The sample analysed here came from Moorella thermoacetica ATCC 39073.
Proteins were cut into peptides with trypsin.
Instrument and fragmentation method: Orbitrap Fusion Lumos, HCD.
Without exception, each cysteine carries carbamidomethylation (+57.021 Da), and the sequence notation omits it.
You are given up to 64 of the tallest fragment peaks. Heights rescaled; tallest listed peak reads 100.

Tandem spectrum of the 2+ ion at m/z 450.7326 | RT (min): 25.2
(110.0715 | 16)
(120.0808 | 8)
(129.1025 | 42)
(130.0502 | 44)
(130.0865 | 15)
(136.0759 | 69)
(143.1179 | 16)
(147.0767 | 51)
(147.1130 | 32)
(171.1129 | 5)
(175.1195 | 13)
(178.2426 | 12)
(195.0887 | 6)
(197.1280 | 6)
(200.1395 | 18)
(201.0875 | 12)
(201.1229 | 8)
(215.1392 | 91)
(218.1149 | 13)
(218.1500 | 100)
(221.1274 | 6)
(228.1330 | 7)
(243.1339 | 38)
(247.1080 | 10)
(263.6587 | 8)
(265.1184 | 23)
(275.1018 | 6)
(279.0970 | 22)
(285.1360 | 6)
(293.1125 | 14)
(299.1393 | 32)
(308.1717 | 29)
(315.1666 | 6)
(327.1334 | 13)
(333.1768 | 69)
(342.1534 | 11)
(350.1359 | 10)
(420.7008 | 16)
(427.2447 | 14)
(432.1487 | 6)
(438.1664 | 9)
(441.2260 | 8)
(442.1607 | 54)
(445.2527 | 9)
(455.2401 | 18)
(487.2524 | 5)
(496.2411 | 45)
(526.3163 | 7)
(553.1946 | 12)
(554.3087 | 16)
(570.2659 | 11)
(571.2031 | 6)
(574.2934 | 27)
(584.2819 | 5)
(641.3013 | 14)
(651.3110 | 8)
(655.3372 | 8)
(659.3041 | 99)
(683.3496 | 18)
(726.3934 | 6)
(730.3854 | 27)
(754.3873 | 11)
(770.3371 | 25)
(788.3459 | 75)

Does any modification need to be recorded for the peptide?
No, nothing to report.

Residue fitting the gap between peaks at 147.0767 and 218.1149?
The observed gap, 71.0382, agrees with the residue mass of alanine (A), 71.0371.

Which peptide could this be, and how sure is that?
IGHFVEAQ [confident, 99%]

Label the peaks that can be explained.
m/z 110.0715: imm. H
m/z 120.0808: imm. F
m/z 130.0502: y1-17
m/z 143.1179: a2
m/z 147.0767: y1
m/z 171.1129: b2
m/z 201.0875: y2-17
m/z 218.1149: y2
m/z 308.1717: b3
m/z 333.1768: b6-18^2+
m/z 342.1534: GHF internal
m/z 427.2447: a4
m/z 441.2260: GHFV internal
m/z 455.2401: b4
m/z 526.3163: a5
m/z 554.3087: b5
m/z 683.3496: b6
m/z 726.3934: a7
m/z 754.3873: b7

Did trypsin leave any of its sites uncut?
Count: 0.

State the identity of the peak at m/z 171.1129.
For m/z 171.1129, the assignment is b2: the first 2 residues (IG), charge 1+.

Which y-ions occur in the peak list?
y1 and y2.

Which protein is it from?
Pyridoxal 5'-phosphate synthase subunit PdxS (pdxS, Q2RMJ0), residues 86 to 93 (not unique: other genes encoding it, 1).